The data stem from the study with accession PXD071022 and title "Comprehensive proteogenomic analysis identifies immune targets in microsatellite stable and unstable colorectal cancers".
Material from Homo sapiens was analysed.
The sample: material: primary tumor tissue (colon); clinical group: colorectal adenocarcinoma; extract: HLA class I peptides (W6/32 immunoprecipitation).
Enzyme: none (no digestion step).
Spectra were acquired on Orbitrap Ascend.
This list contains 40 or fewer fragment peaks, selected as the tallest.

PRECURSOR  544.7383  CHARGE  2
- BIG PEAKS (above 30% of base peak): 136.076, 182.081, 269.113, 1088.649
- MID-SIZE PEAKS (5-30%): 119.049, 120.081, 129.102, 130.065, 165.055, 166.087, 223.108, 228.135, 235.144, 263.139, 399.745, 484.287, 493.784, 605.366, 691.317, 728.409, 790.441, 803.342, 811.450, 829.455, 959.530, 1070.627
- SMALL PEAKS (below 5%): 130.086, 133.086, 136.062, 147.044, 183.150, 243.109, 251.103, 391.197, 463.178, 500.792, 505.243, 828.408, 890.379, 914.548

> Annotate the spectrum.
{"182.081": "y_1", "269.113": "y_2", "263.139": "b_2", "391.197": "b_3", "505.243": "b_4", "691.317": "b_5", "251.103": "y_2-H2O", "803.342": "b_6-NH3", "235.144": "a_2", "136.076": "imm Y"}

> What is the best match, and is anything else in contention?
YVQNWESY - high